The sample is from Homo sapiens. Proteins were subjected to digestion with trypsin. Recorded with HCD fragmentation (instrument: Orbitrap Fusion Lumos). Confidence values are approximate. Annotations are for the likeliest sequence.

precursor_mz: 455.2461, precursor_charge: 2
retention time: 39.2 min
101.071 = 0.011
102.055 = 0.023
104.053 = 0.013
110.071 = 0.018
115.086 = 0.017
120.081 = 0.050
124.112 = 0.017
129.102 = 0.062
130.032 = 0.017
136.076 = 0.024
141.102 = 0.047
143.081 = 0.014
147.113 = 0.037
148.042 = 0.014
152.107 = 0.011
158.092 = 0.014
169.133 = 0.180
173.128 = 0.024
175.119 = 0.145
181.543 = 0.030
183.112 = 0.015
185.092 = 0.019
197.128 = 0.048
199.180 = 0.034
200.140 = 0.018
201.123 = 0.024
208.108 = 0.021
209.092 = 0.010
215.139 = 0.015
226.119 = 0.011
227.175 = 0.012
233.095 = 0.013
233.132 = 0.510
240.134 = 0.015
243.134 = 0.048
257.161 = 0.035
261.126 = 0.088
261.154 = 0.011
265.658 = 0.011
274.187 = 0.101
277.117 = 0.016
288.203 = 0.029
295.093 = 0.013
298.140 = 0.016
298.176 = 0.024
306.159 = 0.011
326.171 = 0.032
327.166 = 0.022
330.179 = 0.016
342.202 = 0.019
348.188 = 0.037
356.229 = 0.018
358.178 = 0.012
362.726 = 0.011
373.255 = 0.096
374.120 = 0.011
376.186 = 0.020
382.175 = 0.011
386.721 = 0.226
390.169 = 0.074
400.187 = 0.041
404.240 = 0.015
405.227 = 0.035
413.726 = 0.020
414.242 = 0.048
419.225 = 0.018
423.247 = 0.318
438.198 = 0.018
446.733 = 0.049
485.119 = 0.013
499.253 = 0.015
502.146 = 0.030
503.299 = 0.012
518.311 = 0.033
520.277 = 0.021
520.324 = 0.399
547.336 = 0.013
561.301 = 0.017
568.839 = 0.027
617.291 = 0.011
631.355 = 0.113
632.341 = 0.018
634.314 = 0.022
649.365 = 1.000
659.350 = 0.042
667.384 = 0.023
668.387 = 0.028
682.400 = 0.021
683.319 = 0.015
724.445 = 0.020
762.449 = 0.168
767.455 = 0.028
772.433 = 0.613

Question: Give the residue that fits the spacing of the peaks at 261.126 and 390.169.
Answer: That is a gap of 129.043, so it matches glutamate (E) (residue mass 129.043).

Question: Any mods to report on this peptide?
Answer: Yes, specifically oxidation on M1.

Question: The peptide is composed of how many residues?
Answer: Length: 7 residues.

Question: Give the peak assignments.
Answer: imm E at 102.055, imm M at 104.053, imm F at 120.081, y1-17 at 158.092, y1 at 175.119, b2-64 at 197.128, int. IE-28 at 215.139, a2 at 233.132, int. IE at 243.134, y2-17 at 257.161, b2 at 261.126, y2 at 274.187, int. EF at 277.117, b3-64 at 326.171, y3-17 at 356.229, int. EFV-18 at 358.178, y3 at 373.255, int. EFV at 376.186, b3 at 390.169, precursor-64(2+) at 423.247, precursor-17(2+) at 446.733, y4-17 at 503.299, y4 at 520.324, y5-18 at 631.355, y5-17 at 632.341, y5 at 649.365, y6 at 762.449

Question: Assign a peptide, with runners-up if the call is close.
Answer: M(+15.99)IEFVVR, probability 0.99

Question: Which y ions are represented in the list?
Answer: y1, y2, y3, y4, y5 and y6.